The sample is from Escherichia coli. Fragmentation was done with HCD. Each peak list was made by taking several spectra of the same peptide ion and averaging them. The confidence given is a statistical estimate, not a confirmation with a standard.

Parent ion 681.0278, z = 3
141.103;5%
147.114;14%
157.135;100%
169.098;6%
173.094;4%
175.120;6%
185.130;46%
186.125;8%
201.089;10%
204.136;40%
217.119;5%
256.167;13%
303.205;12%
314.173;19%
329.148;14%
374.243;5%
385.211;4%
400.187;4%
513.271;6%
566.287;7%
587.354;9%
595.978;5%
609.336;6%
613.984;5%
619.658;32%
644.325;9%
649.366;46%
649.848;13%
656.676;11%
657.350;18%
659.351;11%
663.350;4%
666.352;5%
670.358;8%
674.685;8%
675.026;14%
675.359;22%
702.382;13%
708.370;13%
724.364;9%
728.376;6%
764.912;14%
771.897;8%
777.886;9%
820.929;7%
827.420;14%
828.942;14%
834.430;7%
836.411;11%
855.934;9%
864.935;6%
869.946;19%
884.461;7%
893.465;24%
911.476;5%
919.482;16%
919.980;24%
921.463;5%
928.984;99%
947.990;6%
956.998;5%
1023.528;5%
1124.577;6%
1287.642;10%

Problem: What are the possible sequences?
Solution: AIAEQLKYTGNKDAAAAVGK with a sodium ion in place of a proton (+21.982 Da); the site is not settled
Match confidence: 99%

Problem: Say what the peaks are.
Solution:
mz,ion
147.11,y1
157.14,a2
173.09,internal-AE-CO
185.13,b2
186.13,y2-H2O
201.09,internal-AE
204.14,y2
256.17,b3
303.21,y3
314.17,internal-IAE
329.15,internal-AEQ
374.24,y4
385.21,b4
513.27,b5
587.35,y7
595.98,y17+++
619.66,y18+++
644.33,y13++
657.35,y19+++
675.03,precursor-H2O+++
675.36,precursor-NH3+++
708.37,y14++
724.36,y8
764.91,y15++
828.94,y16++
834.43,b16++
869.95,b17++
884.46,y17-H2O++
893.47,y17++
919.48,b18++
919.98,y18-H2O++
928.98,y18++
947.99,b19++
1023.53,y11
1124.58,y12
1287.64,y13